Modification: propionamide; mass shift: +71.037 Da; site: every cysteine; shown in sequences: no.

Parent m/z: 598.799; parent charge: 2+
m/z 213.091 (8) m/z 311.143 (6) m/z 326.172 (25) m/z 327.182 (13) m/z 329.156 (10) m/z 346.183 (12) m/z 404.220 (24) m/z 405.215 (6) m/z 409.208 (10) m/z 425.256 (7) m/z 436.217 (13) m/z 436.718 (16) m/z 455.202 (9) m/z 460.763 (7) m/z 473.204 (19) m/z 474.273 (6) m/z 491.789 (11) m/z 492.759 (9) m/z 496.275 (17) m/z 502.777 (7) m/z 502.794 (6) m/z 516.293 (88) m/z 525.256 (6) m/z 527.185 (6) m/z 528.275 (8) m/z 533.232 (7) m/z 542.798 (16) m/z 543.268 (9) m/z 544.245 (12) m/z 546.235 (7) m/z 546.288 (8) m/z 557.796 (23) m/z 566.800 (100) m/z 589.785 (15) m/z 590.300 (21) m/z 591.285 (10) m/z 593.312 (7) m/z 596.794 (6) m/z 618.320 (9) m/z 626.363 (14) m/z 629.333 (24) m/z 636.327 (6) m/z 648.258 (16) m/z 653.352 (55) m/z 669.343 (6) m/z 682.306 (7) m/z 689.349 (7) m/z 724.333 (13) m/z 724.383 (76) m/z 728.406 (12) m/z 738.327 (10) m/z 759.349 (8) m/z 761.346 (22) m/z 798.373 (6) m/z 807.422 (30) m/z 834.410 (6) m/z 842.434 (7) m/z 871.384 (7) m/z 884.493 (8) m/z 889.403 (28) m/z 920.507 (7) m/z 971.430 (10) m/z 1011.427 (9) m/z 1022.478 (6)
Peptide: [Formyl]-EALMAHGLGNR
Match confidence: low
Measured neutral mass: 1195.583 Da
Ions assigned: y3 at 346.183, y5 at 516.293, y6 at 653.352, y6²⁺ at 327.182, y7 at 724.383, b4 at 473.204, b5 at 544.245, b7 at 738.327, b10 at 1022.478, y3-NH3 at 329.156, y6-NH3 at 636.327, b4-H2O at 455.202, precursor-H2O²⁺ at 589.785

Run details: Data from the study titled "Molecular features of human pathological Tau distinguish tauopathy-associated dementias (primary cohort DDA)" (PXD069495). This sample is of Homo sapiens origin. Sample details: material: cerebral cortex; clinical group: Alzheimer disease; extract: sarkosyl-insoluble fraction. Protein cleavage by trypsin. Acquisition instrument: timsTOF Pro.